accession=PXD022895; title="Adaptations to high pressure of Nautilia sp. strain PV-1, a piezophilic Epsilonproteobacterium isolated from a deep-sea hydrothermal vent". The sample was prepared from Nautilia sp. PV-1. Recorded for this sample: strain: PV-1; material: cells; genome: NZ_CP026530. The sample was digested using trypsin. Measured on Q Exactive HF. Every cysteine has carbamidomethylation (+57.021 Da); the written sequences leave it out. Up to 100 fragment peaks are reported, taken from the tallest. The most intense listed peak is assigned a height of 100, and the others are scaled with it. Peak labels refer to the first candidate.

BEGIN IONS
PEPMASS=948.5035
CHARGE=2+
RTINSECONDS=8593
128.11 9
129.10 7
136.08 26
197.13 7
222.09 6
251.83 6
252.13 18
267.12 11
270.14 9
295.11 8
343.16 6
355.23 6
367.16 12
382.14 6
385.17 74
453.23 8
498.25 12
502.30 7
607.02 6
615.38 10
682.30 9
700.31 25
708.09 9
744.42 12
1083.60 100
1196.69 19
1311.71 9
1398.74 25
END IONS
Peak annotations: 502.30 y4 | 615.38 y5 | 744.42 y6 | 1083.60 y9 | 1196.69 y10 | 1311.71 y11 | 1398.74 y12 | 270.14 b2 | 385.17 b3 | 498.25 b4 | 700.31 b6 | 129.10 y1-H2O | 252.13 b2-H2O | 367.16 b3-H2O | 682.30 b6-H2O | 128.11 a1 | 343.16 int(NDL)
Sequence: (ac)-INDLSDLPEIELNQIK 85%
Mods: acetylation on the N-terminus
Molecular formula: C83H138N20O30
Precursor mass error: +1.9 ppm
Bonds covered: 9 of 15
Source protein: Inorganic pyrophosphatase (ppa, B9L9V2)
Observed mass: 1894.992 Da